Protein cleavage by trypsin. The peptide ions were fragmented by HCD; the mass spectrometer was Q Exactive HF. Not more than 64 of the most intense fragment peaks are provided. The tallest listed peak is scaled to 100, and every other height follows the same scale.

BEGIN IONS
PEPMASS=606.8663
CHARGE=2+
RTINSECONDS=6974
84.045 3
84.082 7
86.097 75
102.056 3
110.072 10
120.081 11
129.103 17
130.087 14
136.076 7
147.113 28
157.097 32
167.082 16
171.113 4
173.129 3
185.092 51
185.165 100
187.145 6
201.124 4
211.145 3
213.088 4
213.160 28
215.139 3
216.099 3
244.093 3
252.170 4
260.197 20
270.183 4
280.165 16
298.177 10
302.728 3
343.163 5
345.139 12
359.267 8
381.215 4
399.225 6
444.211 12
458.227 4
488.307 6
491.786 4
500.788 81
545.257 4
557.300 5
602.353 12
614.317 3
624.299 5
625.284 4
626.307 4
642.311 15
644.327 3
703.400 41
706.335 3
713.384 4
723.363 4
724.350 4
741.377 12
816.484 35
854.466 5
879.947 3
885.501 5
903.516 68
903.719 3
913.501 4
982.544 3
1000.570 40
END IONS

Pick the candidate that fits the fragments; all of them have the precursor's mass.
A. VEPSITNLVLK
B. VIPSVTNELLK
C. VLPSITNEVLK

It's C: VLPSITNEVLK. b and y ions that find a matching peak: 5 for A, 7 for B and 12 for C.

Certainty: confident, 99%
Peak identities: imm E-H2O (84.045), imm K-NH3 (84.082), imm L/I (86.097), imm E (102.056), y1-H2O (129.103), y1-NH3 (130.087), y1 (147.113), internal-PS-CO (157.097), internal-PS-H2O (167.082), internal-SI-CO (173.129), internal-PS (185.092), a2 (185.165), internal-IT-CO (187.145), internal-SI (201.124), internal-LP (211.145), b2 (213.160), internal-IT (215.139), internal-TN (216.099), internal-NE (244.093), y2 (260.197), internal-LPS-H2O (280.165), internal-LPS (298.177), internal-NEV (343.163), internal-TNE (345.139), y3 (359.267), internal-PSIT (399.225), internal-TNEV (444.211), internal-ITNE (458.227), y4 (488.307), y9-H2O 2+ (491.786), y9 2+ (500.788), y5 (602.353), internal-PSITNE (642.311), y6 (703.400), y7 (816.484), b8 (854.466), y8-H2O (885.501), y8 (903.516), y9 (1000.570)